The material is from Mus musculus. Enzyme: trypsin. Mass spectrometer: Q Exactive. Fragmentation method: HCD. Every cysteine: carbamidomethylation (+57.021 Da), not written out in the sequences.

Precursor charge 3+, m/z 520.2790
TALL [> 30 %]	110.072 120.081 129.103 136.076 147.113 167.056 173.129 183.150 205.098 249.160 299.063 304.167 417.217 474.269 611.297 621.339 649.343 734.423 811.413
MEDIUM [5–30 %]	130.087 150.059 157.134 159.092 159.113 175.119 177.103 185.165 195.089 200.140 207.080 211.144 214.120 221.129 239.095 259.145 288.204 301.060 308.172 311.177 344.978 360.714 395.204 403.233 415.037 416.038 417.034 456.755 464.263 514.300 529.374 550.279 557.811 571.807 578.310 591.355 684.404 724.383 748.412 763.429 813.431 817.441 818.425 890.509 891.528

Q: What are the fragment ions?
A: y1 = 150.059, y2 = 207.080, y4 = 417.217, y6 = 611.297, y7 = 724.383, y8 = 811.413, b2 = 214.120, b4 = 464.263, b6 = 578.310, b7 = 649.343, b8 = 748.412, b12++ = 571.807, b9-H2O = 817.441, b9-NH3 = 818.425, internal IHG = 308.172, internal SLGH = 395.204, Imm-H = 110.072

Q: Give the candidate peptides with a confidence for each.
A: VNIHGGAVSLGHPIGM [near certain, 99%]

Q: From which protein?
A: Acetyl-CoA acetyltransferase, mitochondrial (Acat1, Q8QZT1), residues 371 to 386.

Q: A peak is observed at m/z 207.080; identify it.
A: m/z 207.080 is assigned as y2, that is, the last 2 residues (GM), charge 1+.

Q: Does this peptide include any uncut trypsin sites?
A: The peptide contains none.

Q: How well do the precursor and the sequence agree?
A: Theory gives m/z 520.2768; the error is then +4.2 ppm.